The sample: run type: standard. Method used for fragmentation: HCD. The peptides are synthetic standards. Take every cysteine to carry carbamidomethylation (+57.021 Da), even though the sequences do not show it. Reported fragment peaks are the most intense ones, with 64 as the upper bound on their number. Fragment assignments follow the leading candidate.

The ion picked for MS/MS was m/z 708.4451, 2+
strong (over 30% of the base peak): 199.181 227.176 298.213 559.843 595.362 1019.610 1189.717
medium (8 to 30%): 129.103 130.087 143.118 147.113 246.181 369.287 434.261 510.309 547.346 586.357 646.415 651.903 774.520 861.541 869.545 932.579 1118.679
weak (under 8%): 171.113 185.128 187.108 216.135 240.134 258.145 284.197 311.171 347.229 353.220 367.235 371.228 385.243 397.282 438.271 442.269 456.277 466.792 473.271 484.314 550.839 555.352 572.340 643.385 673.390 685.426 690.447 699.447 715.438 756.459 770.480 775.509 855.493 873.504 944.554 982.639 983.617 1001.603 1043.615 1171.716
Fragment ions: y1 +K (147.113), y2 +V (246.181), y3 +T (347.229), y4 +S (434.261), y5 +I (547.346), y6 +V (646.415), y8 +SK (861.541), y9 +A (932.579), y9 2+ (466.792), y10 +S (1019.610), y10 2+ (510.309), y11 +V (1118.679), y11 2+ (559.843), y12 +A (1189.717), y12 2+ (595.362), y13 2+ +L (651.903), b2 +LL (227.176), b3 +A (298.213), b4 +V (397.282), b5 +S (484.314), b6 +A (555.352), b8 +SK (770.480), b9 +V (869.545), b10 +I (982.639), y1-H2O (129.103), y1-NH3 (130.087), y10-H2O (1001.603), y11-H2O 2+ (550.839), y12-H2O (1171.716), y12-H2O 2+ (586.357), y13-NH3 2+ (643.385), a2 (199.181), a4 (369.287), prec-H2O 2+ (699.447), AV-CO internal (143.118), AV internal (171.113), LA internal (185.128), VS internal (187.108), SK internal (216.135), AVS-H2O internal (240.134), AVS internal (258.145), LAV internal (284.197), LAVS internal (371.228)
ID: LLAVSASKVISTVK [very strong]
Elemental formula: C64H118N16O19
Calculated monoisotopic mass: 1414.8759 Da
Error: -0.2 ppm
Backbone bonds with an ion: 12 of 13
Neutral mass: 1414.876 Da
Stretches of unproven order: S7-K8